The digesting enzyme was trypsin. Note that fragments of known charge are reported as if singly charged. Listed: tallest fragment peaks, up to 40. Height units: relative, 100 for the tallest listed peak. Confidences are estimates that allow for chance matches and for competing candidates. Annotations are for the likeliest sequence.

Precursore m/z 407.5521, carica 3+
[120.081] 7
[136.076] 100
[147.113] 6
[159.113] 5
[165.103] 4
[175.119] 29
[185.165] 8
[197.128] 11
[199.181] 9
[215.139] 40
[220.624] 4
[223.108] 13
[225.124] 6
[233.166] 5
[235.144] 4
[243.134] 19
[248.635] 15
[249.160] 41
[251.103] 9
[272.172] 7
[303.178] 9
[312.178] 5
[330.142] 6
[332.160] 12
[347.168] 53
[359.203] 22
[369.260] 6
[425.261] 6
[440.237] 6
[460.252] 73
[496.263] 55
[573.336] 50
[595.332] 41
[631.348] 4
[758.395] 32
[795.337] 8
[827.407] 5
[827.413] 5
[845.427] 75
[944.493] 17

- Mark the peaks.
    136.076 imm Y
  175.119 y1
  223.108 int. SY-CO
  248.635 y4^2+
  249.160 a2
  251.103 int. SY
  272.172 y2
  359.203 y3
  496.263 y4
  595.332 y5
  758.395 y6
  827.413 y7-H2O
  845.427 y7
  944.493 y8

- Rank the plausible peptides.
  * YIVSYVHSPR	0.99

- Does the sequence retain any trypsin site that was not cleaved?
  No, none.